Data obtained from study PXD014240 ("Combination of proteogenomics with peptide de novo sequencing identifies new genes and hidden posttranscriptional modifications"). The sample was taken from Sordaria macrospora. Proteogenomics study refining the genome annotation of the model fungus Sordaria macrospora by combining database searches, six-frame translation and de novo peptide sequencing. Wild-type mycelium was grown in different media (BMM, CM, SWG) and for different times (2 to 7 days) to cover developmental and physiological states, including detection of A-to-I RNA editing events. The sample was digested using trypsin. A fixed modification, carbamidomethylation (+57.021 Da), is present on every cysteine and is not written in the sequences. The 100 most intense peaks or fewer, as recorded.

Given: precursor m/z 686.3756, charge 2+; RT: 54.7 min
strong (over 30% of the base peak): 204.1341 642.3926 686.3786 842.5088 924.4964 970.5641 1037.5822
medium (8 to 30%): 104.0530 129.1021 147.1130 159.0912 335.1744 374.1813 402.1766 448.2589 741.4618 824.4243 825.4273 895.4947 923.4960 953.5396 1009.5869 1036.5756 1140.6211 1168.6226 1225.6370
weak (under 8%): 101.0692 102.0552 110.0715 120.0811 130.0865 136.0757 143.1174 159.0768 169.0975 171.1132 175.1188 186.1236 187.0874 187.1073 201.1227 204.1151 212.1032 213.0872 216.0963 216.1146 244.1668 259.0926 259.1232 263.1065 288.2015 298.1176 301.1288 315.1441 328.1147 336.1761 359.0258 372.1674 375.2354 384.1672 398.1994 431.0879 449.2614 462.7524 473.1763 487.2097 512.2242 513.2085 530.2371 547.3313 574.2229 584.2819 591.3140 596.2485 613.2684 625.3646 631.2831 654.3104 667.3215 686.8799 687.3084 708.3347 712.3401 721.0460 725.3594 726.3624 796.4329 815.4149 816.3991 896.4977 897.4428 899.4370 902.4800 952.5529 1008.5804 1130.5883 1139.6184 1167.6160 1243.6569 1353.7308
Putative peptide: TGGWQTVPAVSLR
Probability: 0.99
Mods: none
Elemental formula: C61H98N18O18
Monoisotopic mass: 1370.7306 Da
Source protein: D-3-phosphoglycerate dehydrogenase (SMACR_01573, A0A8S9A2F5)
Location: 172-184
Organism: Sordaria macrospora
Order taken from the database: T1-G2, P8-V10
Interpreted peaks:
- b2, 159.0768
- W immonium, 159.0912
- y1, 175.1188
- b3, 216.0963
- y2, 288.2015
- int. GGW, 301.1288
- int. GWQ, 372.1674
- a4, 374.1813
- y3, 375.2354
- b4-H2O, 384.1672
- b4, 402.1766
- b5-H2O, 512.2242
- b5-NH3, 513.2085
- b5, 530.2371
- b6-H2O, 613.2684
- y6-NH3, 625.3646
- b6, 631.2831
- y6, 642.3926
- b7-H2O, 712.3401
- y7, 741.4618
- y8, 842.5088
- y9-H2O, 952.5529
- y9-NH3, 953.5396
- y9, 970.5641
- y10-NH3, 1139.6184